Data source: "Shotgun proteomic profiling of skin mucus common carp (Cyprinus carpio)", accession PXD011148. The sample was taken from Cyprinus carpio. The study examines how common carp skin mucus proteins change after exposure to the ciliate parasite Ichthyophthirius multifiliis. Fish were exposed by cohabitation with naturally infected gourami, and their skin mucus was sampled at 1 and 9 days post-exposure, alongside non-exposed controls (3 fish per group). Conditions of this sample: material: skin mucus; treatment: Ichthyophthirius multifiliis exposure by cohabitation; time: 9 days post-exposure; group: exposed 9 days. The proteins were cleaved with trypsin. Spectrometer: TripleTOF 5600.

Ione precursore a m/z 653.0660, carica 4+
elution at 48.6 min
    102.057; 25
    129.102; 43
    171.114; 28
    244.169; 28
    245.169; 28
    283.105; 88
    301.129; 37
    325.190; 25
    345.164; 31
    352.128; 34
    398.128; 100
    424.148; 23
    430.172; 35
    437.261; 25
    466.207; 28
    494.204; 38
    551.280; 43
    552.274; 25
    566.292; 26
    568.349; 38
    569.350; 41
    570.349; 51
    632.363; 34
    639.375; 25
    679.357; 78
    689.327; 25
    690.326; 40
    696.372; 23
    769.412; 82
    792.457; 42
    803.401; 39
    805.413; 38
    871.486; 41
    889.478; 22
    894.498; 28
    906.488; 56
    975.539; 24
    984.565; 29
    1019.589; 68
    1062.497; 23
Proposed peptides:
1. EGNDLYHEM(+15.99)IESGVINLKDTTSK: 90%
PTMs: oxidation on M9; Theoretical neutral mass: 2608.2327 Da; Share of listed intensity explained: 38%; Bond coverage: 6 of 22; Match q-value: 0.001; Observed mass: 2608.235 Da
Interpreted peaks:
ion	m/z
y1-H2O	129.10
b3-H2O	283.11
b4-H2O	398.13
int. YHE	430.17
y15^3+	551.28
y6	679.36
y13^2+	696.37
y7	792.46
y8-NH3	889.48
y8	906.49
y9	1019.59